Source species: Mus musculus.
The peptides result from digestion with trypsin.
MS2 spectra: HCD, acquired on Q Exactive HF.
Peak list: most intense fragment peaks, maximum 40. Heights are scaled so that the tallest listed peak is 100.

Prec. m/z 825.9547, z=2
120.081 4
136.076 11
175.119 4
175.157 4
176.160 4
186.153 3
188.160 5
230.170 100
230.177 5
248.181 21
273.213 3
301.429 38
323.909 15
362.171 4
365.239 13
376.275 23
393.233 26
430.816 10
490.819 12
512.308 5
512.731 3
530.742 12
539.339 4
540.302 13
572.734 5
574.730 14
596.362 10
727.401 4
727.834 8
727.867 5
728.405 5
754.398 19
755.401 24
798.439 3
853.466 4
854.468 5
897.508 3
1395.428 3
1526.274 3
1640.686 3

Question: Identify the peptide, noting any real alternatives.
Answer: (tmt)-YFVDVAMGYK(tmt)
Match confidence: firm

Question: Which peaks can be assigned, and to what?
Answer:
| m/z | ion |
|---|---|
| 376.275 | y1 |
| 539.339 | y2 |
| 596.362 | y3 |
| 727.401 | y4 |
| 798.439 | y5 |
| 897.508 | y6 |
| 393.233 | b1 |
| 540.302 | b2 |
| 754.398 | b4 |
| 853.466 | b5 |
| 365.239 | a1 |
| 512.308 | a2 |
| 362.171 | internal FVD |
| 120.081 | Imm-F |
| 136.076 | Imm-Y |
| 230.170 | tag ion |

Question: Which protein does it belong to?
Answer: Tryptophan 5-hydroxylase 2 (Tph2, Q8CGV2), residues 191 to 200.

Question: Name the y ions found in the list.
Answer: y1, y2, y3, y4, y5 and y6.

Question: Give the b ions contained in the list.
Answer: b1, b2, b4 and b5.